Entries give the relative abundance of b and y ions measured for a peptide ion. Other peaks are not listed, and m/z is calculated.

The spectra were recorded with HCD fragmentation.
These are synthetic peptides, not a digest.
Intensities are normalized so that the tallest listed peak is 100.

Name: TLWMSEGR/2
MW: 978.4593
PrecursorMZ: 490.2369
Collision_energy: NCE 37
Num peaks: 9
175.119 18 y1
215.139 14 b2
232.140 22 y2
290.131 7 y5++
361.183 5 y3
448.215 42 y4
579.255 68 y5
765.335 100 y6
878.419 2 y7

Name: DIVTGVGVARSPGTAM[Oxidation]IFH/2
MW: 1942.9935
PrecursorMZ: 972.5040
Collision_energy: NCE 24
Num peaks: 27
156.077 100 y1
229.118 10 b2
303.145 54 y2
328.187 11 b3
416.229 11 y3
486.256 12 b5
563.265 10 y4
585.324 16 b6
642.346 9 b7
680.346 8 y13++
741.414 10 b8
758.390 14 y15++
764.893 21 b16++
808.914 24 y16++
812.451 6 b9
821.435 17 b17++
858.448 26 y17++
889.424 25 y8
894.969 16 b18++
914.991 27 y18++
968.552 19 b10
976.456 12 y9
1055.584 19 b11
1132.557 7 y10
1203.594 12 y11
1302.662 8 y12
1359.684 7 y13

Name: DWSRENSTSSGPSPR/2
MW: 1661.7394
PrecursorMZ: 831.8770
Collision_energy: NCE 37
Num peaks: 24
175.119 10 y1
272.172 13 y2
302.114 15 b2
359.204 2 y3
389.146 2 b3
438.186 1 b7++
456.257 7 y4
513.278 10 y5
545.247 6 b4
600.310 7 y6
637.808 3 y12++
674.289 2 b5
681.324 7 y13++
687.342 9 y7
774.363 100 y14++
788.390 9 y8
875.422 11 y9
976.412 1 b8
989.465 15 y10
1063.444 3 b9
1118.507 14 y11
1150.476 2 b10
1207.497 8 b11
1391.582 2 b13

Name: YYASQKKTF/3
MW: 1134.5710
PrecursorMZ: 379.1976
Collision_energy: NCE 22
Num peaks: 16
166.086 4 y1
262.166 1 y4++
267.134 2 y2
326.195 1 y5++
327.134 4 b2
369.711 10 y6++
395.229 2 y3
398.171 1 b3
405.229 66 y7++
485.203 1 b4
485.753 1 b8++
486.761 100 y8++
523.324 3 y4
651.382 1 y5
738.414 5 y6
809.452 1 y7